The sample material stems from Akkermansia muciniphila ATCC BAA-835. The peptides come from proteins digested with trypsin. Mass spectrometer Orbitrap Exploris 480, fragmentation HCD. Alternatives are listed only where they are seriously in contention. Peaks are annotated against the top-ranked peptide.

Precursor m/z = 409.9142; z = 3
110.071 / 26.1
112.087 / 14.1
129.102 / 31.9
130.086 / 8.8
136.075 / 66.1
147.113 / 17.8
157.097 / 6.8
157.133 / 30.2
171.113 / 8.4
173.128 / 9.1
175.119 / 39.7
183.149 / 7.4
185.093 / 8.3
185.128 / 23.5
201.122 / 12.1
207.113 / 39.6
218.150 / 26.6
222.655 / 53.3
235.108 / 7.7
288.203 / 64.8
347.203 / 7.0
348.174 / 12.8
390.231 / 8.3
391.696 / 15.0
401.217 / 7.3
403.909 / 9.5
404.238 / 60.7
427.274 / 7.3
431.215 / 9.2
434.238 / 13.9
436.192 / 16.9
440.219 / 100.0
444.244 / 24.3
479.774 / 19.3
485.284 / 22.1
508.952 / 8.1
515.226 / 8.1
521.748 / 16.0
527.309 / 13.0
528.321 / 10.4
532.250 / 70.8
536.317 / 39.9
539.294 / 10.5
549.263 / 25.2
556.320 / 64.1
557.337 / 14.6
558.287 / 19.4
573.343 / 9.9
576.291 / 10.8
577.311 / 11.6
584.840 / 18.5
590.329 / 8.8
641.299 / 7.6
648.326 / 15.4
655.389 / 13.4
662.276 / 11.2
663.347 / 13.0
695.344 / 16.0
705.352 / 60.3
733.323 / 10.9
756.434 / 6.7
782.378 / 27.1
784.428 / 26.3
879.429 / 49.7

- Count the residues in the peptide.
  Number of residues: 10.

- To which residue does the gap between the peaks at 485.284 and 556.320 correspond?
  Peak-to-peak difference 71.036; matches alanine (A), residue mass 71.037.

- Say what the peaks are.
  175.119,y1 +R
222.655,y3²⁺ +LR
573.343,y4 +E
479.774,y8²⁺
536.317,y9²⁺ +I
485.284,b4
556.320,b5 +A
655.389,b6 +V
784.428,b7 +E
527.309,b9²⁺ +LR
427.274,y3-NH3
539.294,b5-NH3
528.321,a5
756.434,a7
403.909,p-H2O³⁺
404.238,p-NH3³⁺
112.087,immonium R-NH3

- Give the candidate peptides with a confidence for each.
  RISQAVELRR
Match probability: 99%
Another precursor seems to contribute: IAYPSHNPEAK/3 at m/z 409.54, with y1 147.113, b2 185.128, y2 218.150, y4 444.244, y5 558.287, y6 695.344, y7 782.378, y8 879.429